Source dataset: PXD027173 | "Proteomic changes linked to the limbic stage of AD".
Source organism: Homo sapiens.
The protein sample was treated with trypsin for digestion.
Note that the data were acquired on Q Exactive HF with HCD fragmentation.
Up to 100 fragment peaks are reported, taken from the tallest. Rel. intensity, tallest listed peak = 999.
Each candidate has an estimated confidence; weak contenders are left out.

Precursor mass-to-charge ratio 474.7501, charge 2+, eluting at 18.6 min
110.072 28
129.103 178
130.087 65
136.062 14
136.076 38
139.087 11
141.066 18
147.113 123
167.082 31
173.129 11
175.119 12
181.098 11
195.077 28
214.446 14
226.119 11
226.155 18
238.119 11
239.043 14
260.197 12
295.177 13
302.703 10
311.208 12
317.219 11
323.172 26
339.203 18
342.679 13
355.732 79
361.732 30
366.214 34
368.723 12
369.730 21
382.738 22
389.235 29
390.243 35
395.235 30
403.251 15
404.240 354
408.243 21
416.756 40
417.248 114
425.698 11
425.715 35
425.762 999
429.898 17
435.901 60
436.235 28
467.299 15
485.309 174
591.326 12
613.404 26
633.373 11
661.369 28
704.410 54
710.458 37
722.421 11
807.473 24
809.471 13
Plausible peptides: {"AS(ph)PKPAGLK": 0.99}
Mods: phosphorylation on S2 | Calculated mass: 947.4841 Da | Explained intensity: 61% | Backbone bonds with an ion: 6 of 8 | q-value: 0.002 | From protein: Microtubule-associated protein 1B (MAP1B, P46821) | Taxon: Homo sapiens | Peptide ends: one end was not made by the enzyme | Residues whose order the peaks leave open: A1-S2, P5-A6
Fragment ions: {"147.113": "y1", "260.197": "y2", "317.219": "y3", "485.309": "y5", "613.404": "y6", "710.458": "y7", "355.732": "y7^2", "239.043": "b2", "129.103": "y1-H2O", "130.087": "y1-NH3", "390.243": "y8-H3PO4^2", "141.066": "b2-H3PO4", "238.119": "b3-H3PO4", "366.214": "b4-H3PO4", "591.326": "b7-H3PO4", "704.410": "b8-H3PO4", "425.762": "prec-H3PO4^2", "226.119": "internal PAG", "226.155": "internal PK", "339.203": "internal PAGL"}